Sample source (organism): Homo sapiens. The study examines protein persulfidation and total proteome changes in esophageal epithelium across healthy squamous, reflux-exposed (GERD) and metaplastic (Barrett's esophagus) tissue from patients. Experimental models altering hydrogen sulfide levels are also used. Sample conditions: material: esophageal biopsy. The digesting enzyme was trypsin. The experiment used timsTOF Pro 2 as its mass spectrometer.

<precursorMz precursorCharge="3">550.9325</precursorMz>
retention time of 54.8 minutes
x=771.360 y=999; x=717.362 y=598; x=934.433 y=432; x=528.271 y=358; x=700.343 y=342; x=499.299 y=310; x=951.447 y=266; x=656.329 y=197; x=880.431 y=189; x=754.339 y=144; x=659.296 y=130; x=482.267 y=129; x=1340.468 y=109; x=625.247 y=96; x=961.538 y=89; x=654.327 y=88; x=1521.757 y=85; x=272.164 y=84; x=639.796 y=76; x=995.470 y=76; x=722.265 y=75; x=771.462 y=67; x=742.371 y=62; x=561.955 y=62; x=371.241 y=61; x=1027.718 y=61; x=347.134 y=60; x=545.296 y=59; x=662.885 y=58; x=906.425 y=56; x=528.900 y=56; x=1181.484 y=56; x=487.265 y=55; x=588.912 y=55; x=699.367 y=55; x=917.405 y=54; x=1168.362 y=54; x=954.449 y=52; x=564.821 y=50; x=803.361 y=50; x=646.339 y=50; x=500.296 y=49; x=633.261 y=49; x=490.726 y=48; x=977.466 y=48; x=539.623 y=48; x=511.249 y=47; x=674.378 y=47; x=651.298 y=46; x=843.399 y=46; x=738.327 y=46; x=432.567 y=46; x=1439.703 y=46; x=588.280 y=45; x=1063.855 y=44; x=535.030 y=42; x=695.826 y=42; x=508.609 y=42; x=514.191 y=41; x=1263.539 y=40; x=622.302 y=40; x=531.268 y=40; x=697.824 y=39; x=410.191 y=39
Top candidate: ERIEQDYW(diox)QVPR (confidence 90%)
Modifications: dioxidation on W8; Chemical formula: C72H107N21O24; Precursor mass error: -2.5 ppm; Intensity explained: 59%; Backbone bonds with an ion: 7 of 11; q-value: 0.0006; From protein: Guanylate-binding protein 6 (GBP6, Q6ZN66); Residues: 440-451; Taxon: Homo sapiens; Measured neutral mass: 1649.776 Da; Order not shown by the fragments: R2-E4, V10-R12
Ion assignments: 371.241 = y3 | 499.299 = y4 | 717.362 = y5 | 880.431 = y6 | 995.470 = y7 | 1521.757 = y11 | 528.271 = b4 | 656.329 = b5 | 771.360 = b6 | 934.433 = b7 | 482.267 = y4-NH3 | 700.343 = y5-NH3 | 977.466 = y7-H2O | 511.249 = b4-NH3 | 754.339 = b6-NH3 | 917.405 = b7-NH3 | 1263.539 = b9-NH3 | 347.134 = int(W(diox)Q)